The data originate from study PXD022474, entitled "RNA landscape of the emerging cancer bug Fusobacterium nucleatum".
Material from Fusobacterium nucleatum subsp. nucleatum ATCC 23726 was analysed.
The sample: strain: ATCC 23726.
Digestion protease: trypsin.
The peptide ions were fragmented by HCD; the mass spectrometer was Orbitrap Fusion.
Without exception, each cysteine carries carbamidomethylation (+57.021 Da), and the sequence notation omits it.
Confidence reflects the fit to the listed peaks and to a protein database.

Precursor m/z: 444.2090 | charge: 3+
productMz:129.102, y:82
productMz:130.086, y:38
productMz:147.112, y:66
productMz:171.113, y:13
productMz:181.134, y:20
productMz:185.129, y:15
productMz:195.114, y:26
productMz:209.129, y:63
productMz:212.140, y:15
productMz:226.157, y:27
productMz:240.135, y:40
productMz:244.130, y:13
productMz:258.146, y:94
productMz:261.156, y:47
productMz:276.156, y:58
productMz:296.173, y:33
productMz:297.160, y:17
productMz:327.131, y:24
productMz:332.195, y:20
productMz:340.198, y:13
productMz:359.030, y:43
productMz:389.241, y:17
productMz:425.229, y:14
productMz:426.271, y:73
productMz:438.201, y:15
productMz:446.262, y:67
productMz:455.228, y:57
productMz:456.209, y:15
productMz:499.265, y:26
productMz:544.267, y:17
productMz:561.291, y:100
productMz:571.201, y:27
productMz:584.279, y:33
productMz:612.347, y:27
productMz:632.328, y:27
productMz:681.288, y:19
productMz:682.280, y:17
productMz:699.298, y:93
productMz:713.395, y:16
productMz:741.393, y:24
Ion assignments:
y(1)-H2O: 129.102
y(1)-NH3: 130.086
y(1): 147.112
internal GI: 171.113
b(2)-NH3: 209.129
b(2): 226.157
y(2)-H2O: 258.146
y(2): 276.156
internal PND: 327.131
b(3): 340.198
y(3): 389.241
y(4): 446.262
b(4): 455.228
y(5)-NH3: 544.267
y(5): 561.291
internal PNDED: 571.201
y(6): 632.328
b(6)-H2O: 681.288
b(6): 699.298
Candidates:
1) KPNDEDAN[+0.9840]GIEK (99%)
Calculated mass: 1329.6048 Da | Error: +0.2 ppm | Protein: YARHG domain-containing protein (HMPREF0397_1238, D5RDF3) | Location: 242-253 | Species: Fusobacterium nucleatum | Neutral mass: 1329.605 Da